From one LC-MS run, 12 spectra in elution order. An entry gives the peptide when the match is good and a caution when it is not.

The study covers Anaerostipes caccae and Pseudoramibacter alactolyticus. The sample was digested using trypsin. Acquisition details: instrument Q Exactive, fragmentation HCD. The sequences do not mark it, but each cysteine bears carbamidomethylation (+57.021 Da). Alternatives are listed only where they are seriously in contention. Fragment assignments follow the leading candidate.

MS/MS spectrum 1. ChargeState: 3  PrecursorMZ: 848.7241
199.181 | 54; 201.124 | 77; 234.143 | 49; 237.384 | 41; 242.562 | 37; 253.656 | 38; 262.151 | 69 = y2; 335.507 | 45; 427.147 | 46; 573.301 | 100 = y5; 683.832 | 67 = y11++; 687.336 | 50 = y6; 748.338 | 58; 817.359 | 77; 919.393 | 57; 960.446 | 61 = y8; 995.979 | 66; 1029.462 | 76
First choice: GTLSEDEM[Oxidation]GQIKDYCINPVDSR at M+1
Estimated confidence: 60%
Close rivals: something else (40%)

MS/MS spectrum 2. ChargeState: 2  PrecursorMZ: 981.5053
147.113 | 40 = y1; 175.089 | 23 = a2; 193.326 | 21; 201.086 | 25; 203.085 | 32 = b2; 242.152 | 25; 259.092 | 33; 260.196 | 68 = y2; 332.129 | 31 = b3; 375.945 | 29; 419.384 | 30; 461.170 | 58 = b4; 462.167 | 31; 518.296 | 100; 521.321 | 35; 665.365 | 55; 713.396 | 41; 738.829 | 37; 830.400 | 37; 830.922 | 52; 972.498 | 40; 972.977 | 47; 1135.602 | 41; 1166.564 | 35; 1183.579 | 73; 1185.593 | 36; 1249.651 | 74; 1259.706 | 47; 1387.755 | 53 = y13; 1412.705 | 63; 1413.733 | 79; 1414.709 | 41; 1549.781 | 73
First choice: MAEELEGDEKTGANIILK at M+1
Estimated confidence: 90%
Bond coverage: 6 of 17 | Protein: Chaperonin GroEL (groL, B0MGN8)

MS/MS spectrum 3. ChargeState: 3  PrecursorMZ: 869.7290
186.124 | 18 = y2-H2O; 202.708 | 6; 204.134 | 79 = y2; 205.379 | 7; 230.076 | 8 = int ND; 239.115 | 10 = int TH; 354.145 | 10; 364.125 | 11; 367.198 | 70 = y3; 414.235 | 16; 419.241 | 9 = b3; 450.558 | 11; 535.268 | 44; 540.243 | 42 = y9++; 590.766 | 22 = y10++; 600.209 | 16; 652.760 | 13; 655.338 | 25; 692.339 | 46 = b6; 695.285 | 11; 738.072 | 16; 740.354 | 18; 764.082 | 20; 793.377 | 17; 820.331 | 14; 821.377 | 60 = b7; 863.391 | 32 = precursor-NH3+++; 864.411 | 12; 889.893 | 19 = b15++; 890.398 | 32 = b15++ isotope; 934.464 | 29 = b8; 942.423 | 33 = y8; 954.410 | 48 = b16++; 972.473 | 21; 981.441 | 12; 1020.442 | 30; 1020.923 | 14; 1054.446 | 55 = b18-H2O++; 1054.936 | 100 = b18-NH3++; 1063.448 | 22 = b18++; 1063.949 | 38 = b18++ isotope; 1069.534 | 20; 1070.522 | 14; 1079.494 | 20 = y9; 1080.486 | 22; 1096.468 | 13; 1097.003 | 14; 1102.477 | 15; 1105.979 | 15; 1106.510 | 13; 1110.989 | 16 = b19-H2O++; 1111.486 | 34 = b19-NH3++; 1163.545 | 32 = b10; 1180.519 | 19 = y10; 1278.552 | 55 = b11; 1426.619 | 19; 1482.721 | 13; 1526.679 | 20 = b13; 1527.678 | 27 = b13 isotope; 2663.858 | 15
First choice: RVYTGDEINDDFTHDEMSIYGK at M+2
Estimated confidence: 99%
Bond coverage: 14 of 21 | Protein: Glycolate oxidase, subunit GlcD (ANACAC_01345, B0MCQ3)

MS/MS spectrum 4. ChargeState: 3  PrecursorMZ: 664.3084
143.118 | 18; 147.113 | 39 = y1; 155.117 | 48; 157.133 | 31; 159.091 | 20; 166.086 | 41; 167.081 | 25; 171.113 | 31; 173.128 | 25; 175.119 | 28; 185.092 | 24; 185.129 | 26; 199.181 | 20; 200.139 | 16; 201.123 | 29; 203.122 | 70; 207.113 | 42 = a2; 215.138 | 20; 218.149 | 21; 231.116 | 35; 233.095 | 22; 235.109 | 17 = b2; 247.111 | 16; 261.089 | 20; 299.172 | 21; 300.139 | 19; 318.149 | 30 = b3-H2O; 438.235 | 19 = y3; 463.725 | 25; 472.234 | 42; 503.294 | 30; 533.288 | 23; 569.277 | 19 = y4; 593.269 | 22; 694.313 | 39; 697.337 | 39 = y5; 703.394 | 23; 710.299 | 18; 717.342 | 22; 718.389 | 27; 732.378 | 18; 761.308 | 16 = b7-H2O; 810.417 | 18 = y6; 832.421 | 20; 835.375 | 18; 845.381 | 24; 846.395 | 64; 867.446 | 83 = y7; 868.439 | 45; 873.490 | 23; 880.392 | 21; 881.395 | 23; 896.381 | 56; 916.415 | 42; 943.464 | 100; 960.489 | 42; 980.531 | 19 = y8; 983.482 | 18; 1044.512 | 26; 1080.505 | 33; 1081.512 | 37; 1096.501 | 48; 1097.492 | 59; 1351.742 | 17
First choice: SFTNEEACALGIQMYQK at M+1
Estimated confidence: 99%
Bond coverage: 8 of 16 | Protein: Heme-degrading domain-containing protein (ANACAC_01618, B0MDH5)

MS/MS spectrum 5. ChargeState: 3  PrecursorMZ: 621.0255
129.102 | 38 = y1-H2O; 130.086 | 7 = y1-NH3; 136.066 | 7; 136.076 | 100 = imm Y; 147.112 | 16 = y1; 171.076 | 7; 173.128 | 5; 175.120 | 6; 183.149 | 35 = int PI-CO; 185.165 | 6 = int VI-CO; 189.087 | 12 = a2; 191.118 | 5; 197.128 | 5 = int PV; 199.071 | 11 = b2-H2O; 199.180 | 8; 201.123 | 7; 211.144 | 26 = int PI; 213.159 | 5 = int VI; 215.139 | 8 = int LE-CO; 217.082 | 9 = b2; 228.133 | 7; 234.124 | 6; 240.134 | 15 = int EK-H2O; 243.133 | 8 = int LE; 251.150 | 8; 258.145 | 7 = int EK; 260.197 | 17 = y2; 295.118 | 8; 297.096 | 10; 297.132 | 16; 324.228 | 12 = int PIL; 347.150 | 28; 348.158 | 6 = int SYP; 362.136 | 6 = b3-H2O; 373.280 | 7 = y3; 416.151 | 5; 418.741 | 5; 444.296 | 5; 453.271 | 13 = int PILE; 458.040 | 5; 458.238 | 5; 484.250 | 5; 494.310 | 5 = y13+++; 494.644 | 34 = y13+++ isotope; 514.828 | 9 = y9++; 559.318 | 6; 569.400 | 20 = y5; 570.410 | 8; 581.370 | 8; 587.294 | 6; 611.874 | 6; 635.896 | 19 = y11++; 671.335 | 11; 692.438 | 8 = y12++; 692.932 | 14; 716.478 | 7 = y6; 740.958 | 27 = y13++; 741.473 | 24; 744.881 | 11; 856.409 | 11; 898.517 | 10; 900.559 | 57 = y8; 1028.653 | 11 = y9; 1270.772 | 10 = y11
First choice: ESYPILEKPSFPVILK at M+1
Estimated confidence: 99%
Bond coverage: 11 of 15 | Protein: ACR, COG1399 (ANACAC_00342, B0M9W9)

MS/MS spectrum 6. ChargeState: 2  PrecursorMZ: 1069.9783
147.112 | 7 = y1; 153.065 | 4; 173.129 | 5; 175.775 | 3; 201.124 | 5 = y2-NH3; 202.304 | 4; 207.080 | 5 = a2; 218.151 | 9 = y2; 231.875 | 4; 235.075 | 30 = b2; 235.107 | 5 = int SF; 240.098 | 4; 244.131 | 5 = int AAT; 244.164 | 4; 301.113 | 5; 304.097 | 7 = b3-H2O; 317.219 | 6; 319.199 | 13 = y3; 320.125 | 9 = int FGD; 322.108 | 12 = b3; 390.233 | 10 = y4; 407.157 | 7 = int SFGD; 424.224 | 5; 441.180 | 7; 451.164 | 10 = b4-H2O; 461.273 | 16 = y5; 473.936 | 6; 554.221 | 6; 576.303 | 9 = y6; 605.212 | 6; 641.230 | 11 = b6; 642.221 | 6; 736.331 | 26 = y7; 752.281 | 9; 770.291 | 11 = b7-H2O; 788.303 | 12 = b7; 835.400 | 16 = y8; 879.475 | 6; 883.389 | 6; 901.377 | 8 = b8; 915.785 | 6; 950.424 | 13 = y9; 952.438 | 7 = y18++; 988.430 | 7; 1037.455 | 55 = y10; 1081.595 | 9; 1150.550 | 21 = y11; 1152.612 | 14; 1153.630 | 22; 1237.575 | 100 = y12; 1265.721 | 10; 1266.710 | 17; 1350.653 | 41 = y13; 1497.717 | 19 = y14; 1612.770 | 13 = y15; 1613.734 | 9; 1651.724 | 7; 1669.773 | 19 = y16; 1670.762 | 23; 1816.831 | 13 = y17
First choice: M[Oxidation]SSFGDFISLSDVCDAATAK at M+1
Estimated confidence: 99%
Bond coverage: 18 of 19 | Protein: AICARFT/IMPCHase bienzyme (ANACAC_02685, B0MGH2)

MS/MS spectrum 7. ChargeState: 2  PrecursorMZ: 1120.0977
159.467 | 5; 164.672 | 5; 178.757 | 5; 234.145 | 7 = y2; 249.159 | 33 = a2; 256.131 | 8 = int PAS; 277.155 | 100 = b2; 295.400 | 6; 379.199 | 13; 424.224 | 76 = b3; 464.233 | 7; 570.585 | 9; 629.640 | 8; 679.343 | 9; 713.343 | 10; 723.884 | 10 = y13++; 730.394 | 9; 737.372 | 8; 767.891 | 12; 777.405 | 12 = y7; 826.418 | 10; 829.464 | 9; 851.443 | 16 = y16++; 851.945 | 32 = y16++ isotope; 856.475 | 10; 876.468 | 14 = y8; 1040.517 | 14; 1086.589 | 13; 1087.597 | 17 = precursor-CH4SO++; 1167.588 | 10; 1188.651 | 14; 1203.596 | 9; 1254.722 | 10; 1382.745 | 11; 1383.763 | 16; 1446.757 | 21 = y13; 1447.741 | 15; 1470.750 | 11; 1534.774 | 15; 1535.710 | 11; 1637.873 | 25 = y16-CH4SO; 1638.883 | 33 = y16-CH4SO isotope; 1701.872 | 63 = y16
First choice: YLFLPASPNM[Oxidation]VLVDTDIVSK at M+1
Estimated confidence: 85%
Close rivals: YLFLPASP[Oxidation]NMVLVDTDIVSK at M+1 (5%)
Localization is not certain.
Bond coverage: 7 of 19 | Protein: Glycerol dehydrogenase (ANACAC_02454, B0MFB9)

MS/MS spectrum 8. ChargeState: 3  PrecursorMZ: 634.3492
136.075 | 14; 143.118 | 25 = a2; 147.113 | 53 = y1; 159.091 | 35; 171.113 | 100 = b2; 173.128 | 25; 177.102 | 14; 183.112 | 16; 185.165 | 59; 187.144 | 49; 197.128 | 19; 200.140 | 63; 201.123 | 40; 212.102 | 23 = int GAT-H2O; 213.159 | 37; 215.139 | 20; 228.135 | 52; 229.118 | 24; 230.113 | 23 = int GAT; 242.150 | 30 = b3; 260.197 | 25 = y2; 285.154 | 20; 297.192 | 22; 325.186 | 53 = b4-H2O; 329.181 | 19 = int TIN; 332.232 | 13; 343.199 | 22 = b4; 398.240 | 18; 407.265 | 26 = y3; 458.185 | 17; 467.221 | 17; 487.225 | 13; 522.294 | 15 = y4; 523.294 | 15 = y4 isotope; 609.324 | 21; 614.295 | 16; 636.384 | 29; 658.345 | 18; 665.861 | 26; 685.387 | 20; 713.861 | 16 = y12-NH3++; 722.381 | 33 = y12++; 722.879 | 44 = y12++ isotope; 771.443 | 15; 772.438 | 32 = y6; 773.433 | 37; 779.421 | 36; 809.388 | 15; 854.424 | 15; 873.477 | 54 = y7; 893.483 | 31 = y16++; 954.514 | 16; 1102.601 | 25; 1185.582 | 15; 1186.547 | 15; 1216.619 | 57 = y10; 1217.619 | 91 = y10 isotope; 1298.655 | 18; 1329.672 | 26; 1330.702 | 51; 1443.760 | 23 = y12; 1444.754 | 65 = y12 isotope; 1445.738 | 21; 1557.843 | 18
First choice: LGATINLDDITHIDFLK at M+2
Estimated confidence: 98%
Bond coverage: 12 of 16 | Protein: Diaminopimelate decarboxylase (ANACAC_01983, B0MEI8)

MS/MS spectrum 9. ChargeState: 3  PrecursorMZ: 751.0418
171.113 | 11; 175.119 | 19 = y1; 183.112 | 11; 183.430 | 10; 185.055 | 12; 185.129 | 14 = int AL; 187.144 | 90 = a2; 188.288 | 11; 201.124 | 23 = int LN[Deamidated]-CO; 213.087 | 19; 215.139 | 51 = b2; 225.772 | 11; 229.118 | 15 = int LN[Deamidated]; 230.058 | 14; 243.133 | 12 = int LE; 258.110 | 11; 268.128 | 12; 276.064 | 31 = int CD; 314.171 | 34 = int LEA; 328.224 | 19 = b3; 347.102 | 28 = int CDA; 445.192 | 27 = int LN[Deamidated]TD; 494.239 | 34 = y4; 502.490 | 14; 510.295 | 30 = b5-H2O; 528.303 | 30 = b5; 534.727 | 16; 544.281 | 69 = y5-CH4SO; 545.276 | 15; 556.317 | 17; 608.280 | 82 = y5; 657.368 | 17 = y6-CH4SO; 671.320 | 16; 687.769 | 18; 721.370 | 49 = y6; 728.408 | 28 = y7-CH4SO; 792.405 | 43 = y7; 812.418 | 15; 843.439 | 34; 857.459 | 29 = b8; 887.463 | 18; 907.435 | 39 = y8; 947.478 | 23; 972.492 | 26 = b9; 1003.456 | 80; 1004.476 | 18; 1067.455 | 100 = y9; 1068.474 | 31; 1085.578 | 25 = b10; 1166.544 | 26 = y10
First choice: TILEALN[Deamidated]TDLVCDAINTAM[Oxidation]R
Estimated confidence: 90%
Bond coverage: 13 of 19

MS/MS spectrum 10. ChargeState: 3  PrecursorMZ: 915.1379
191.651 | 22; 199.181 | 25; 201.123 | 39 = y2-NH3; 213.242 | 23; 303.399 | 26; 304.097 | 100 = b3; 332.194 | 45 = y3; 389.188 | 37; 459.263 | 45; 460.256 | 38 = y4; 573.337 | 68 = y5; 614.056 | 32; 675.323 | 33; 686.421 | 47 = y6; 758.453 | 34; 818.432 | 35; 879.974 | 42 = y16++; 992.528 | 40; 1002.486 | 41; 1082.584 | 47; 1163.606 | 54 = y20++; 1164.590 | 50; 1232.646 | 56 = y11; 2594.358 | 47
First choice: GMDIYYQLGLDKLDCSIAIIQNAK at M+1
Estimated confidence: 90%
Bond coverage: 8 of 23 | Protein: Aspartate carbamoyltransferase regulatory chain, allosteric domain protein (pyrI, B0MCP4)

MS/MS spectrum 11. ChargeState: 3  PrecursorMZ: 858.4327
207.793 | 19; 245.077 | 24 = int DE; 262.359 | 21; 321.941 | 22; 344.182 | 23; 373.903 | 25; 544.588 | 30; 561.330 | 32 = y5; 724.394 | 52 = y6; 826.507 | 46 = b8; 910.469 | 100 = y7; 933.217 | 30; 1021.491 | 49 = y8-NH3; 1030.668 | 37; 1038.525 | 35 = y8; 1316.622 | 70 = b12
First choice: KLVEAITAMDEDFAQWYTDVVK at M+1
Estimated confidence: 90%
Bond coverage: 6 of 21 | Protein: Proline--tRNA ligase (proS, B0MEL1)

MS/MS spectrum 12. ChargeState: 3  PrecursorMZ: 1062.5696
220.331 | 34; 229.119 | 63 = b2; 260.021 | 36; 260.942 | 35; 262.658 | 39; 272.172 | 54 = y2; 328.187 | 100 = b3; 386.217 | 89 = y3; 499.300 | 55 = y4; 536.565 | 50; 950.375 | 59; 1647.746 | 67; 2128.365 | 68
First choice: DIVIFGAGGAATAILVQCALDGANSVTVINPR at M+2
Estimated confidence: 55%
Close rivals: something else (45%)